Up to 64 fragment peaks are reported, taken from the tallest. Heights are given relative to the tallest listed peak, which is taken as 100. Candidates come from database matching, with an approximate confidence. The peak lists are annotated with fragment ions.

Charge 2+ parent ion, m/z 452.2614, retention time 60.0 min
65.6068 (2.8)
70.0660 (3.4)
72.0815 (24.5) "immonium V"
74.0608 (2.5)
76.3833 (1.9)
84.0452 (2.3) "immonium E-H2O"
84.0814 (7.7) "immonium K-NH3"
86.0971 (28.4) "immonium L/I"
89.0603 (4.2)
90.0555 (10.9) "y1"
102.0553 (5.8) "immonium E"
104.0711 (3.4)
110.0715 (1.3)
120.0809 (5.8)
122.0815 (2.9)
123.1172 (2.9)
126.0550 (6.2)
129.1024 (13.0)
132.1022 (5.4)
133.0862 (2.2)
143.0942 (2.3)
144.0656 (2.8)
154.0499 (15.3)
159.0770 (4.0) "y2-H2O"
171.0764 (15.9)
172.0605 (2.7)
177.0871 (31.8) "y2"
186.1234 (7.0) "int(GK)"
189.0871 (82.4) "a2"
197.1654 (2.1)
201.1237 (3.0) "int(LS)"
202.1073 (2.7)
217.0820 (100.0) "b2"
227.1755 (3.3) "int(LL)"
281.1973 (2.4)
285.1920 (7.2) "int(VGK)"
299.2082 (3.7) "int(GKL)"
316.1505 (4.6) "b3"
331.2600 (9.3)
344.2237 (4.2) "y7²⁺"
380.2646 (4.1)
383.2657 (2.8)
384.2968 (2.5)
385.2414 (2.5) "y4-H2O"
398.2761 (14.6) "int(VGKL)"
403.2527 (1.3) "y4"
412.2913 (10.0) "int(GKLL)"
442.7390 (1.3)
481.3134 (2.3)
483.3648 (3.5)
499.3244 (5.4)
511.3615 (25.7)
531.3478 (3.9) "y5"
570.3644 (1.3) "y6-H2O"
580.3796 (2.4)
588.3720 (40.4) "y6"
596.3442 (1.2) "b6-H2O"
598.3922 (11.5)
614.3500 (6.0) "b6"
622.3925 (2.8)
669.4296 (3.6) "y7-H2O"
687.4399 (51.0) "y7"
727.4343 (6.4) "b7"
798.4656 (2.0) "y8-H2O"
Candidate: SEVGKLLSA - secure
Mods: none
Chemical formula: C39H70N10O14
Calculated monoisotopic mass: 902.5073 Da
Mass error: +1.1 ppm
Explained intensity: 73%
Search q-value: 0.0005
Neutral mass: 902.508 Da

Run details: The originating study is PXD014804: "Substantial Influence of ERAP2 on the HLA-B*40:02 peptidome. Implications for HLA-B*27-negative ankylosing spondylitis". The biological material was derived from Homo sapiens. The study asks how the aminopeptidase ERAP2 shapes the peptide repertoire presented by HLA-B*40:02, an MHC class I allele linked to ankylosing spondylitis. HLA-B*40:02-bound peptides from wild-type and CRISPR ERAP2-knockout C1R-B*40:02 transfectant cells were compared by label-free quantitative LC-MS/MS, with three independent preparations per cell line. Digestion: none; peptides measured without protease treatment. Acquisition: HCD on Q Exactive.